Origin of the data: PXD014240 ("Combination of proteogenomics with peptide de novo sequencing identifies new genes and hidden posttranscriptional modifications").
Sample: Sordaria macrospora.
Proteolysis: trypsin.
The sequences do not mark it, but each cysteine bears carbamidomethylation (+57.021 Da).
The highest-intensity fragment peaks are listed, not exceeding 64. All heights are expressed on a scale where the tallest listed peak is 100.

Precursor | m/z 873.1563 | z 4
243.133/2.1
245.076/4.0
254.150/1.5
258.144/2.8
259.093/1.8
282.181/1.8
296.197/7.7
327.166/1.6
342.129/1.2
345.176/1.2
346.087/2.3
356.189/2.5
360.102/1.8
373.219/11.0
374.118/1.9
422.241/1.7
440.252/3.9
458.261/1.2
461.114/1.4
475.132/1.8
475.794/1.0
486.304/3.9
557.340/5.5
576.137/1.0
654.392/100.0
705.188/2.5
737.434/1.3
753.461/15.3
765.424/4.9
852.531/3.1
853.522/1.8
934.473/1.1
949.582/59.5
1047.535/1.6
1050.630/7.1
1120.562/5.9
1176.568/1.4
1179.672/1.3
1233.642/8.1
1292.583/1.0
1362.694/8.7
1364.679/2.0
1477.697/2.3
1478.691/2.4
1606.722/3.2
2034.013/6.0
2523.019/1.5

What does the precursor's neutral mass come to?
M = (m/z − 1.00728) × 4 = 3488.596 Da.

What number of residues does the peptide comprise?
Number of residues: 32.

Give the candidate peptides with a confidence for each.
SVASLLGHPEELEDEDDDDDEETPVVPALPTR
Reliability: confident

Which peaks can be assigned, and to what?
243.133 internal-EL, 245.076 internal-ED, 258.144 b3, 259.093 internal-EE, 282.181 internal-PAL, 296.197 internal-PVV, 327.166 b4-H2O, 345.176 b4, 346.087 internal-DDD, 356.189 y3-NH3, 360.102 internal-DED, 373.219 y3, 374.118 internal-EDE, 440.252 b5-H2O, 458.261 b5, 461.114 internal-DDDD, 475.132 internal-DEDD, 486.304 y4, 557.340 y5, 654.392 y6, 737.434 a8, 753.461 y7, 765.424 b8, 852.531 y8, 949.582 y9, 1050.630 y10, 1120.562 b11, 1179.672 y11, 1233.642 b12, 1362.694 b13, 2523.019 b23-H2O

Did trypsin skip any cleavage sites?
It has none.

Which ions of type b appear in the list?
b3, b4, b5, b8, b11, b12 and b13.

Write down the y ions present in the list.
y3, y4, y5, y6, y7, y8, y9, y10 and y11.